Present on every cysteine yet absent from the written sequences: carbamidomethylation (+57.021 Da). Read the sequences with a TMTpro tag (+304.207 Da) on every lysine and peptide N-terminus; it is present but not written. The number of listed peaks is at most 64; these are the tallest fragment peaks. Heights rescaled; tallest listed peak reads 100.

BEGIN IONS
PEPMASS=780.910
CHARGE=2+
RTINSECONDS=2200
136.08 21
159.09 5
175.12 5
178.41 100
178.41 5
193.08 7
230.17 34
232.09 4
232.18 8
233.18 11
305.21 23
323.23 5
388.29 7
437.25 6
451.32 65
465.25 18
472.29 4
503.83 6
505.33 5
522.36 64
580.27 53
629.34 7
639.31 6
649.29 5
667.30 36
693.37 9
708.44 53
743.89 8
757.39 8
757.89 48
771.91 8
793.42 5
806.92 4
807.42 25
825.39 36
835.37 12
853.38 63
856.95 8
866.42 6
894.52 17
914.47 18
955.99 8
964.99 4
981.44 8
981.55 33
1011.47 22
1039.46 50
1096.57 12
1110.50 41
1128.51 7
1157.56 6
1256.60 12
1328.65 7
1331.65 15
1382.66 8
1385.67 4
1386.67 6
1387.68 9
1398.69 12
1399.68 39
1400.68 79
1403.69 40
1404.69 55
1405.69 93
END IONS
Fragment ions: W immonium at 159.09 | whole tag at 305.21 | a1 at 437.25 | y1 at 451.32 | b1 at 465.25 | y2-NH3 at 505.33 | y2 at 522.36 | b2 at 580.27 | a3 at 639.31 | b3-H2O at 649.29 | b3 at 667.30 | y3 at 708.44 | parent-H2O++ at 771.91 | a4 at 825.39 | b4-H2O at 835.37 | b4 at 853.38 | y4 at 894.52 | y5 at 981.55 | a5 at 1011.47 | b5 at 1039.46 | y6 at 1096.57 | b6 at 1110.50
Suggested sequence: CDSWWAK [0.99]
Chemical formula: C59[13C]14H107N13[15N]4O18S
Calculated mass: 1559.8052 Da
Matched intensity: 45%
Cleavages seen: 6 of 6
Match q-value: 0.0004
Observed mass: 1559.805 Da

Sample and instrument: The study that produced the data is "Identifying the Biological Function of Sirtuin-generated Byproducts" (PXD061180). Sample organism: Homo sapiens. The study asks whether O-acetyl-ADP-ribose, a byproduct of sirtuin deacetylation, and related metabolites bind proteins. HCT116 cell lysates were treated with water or each metabolite, heated over a temperature gradient, and the soluble proteome was quantified in one TMTpro multiplex using a proteome integral solubility (PISA) assay. The runs are basic reversed-phase fractions of that single multiplex. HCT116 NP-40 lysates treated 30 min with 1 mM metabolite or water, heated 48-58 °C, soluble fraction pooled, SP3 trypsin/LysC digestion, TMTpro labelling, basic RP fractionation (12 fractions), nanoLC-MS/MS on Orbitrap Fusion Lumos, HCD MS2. Digest: trypsin. Measured on Orbitrap Fusion Lumos (HCD).